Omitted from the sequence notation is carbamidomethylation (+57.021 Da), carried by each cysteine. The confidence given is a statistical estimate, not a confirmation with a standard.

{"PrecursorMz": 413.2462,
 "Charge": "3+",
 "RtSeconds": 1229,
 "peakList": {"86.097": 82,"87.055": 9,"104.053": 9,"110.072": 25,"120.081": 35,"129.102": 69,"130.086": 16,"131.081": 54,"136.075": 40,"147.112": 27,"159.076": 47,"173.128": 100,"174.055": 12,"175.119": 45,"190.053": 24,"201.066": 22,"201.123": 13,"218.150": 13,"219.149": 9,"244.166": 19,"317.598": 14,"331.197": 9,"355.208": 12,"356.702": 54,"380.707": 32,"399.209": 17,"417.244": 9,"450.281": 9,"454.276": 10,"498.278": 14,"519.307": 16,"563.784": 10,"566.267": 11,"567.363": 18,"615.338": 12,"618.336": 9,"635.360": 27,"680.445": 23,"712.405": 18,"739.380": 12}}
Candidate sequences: {"TVDNKLLVHAK": 0.99}
Mods: none; Error: -1.8 ppm; Share of listed intensity explained: 43%; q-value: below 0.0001
Ion assignments: immonium L/I at 86.097 | immonium N at 87.055 | immonium H at 110.072 | y1-18 at 129.102 | y1-17 at 130.086 | y1 at 147.112 | a2 at 173.128 | b2 at 201.123 | y2 at 218.150 | y3 at 355.208 | y4 at 454.276 | y9(2+) at 519.307 | y5 at 567.363 | y6 at 680.445

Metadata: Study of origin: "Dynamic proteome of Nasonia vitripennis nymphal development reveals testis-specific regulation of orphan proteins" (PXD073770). Taxon: Nasonia vitripennis. Protease used: trypsin. Note that the instrument was Q Exactive HF.